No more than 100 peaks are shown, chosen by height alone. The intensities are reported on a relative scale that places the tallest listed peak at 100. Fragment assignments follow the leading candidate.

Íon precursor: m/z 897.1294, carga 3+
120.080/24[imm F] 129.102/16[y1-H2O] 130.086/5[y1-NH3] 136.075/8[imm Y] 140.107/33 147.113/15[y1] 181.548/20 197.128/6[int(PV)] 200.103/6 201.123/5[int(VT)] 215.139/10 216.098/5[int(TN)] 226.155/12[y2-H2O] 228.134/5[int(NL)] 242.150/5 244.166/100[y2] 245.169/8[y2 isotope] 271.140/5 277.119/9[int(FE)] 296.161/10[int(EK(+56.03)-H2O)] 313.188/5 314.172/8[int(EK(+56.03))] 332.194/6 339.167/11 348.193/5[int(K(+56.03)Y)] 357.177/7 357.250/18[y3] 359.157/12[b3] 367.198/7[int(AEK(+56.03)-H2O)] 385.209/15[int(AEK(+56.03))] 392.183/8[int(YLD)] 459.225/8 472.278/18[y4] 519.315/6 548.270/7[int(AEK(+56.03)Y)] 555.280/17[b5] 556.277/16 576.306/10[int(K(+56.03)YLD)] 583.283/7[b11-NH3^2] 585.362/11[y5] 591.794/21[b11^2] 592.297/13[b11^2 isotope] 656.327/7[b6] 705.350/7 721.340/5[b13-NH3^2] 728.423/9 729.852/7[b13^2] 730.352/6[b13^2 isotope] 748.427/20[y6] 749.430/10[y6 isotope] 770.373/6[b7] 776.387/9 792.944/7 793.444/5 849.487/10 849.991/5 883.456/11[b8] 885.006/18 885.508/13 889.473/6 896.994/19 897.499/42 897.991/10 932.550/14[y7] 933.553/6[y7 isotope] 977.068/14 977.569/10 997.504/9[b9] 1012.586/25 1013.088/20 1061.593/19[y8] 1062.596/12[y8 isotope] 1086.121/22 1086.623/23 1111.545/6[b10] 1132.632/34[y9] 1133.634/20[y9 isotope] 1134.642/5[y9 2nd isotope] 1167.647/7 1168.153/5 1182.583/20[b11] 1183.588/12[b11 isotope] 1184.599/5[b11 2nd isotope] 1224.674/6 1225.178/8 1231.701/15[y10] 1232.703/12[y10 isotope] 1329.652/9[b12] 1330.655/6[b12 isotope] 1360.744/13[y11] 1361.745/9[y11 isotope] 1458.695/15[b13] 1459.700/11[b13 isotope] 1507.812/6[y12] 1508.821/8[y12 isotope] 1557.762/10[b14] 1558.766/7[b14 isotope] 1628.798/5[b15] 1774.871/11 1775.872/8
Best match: KDDPVTNLNNAFEVAEK(+56.03)YLDIPK (confidence 90%)
Precursor mass error: +0.6 ppm
Matched intensity: 62%
Backbone bonds with an ion: 19 of 22
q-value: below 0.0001
From protein: Alpha-actinin-4 (ACTN4, O43707)
Residues: 217-239
Measured neutral mass: 2688.366 Da
Stretches of unproven order: K1-D3, P4-V5

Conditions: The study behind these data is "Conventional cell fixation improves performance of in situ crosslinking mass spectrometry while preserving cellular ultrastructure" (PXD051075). Species in the dataset: Escherichia coli and Homo sapiens. Live, formaldehyde-fixed or fixed+permeabilized A549 cells labeled with 1 mM NHS ester for 30 min, Tris-quenched, formaldehyde reversed by boiling, SP3 cleanup, trypsin digest, C18 ZipTip; nanoLC C18 50 cm, Orbitrap Eclipse DDA stepped HCD. Sample conditions: strain: A549; material: cells; treatment: 4% formaldehyde fixation; dose: 1 mM labeling reagent; time: 30 min labeling; medium: Ham's F-12K with 10% FBS. Proteolytic enzyme: trypsin. Instrument: Orbitrap Eclipse (fragmentation by HCD).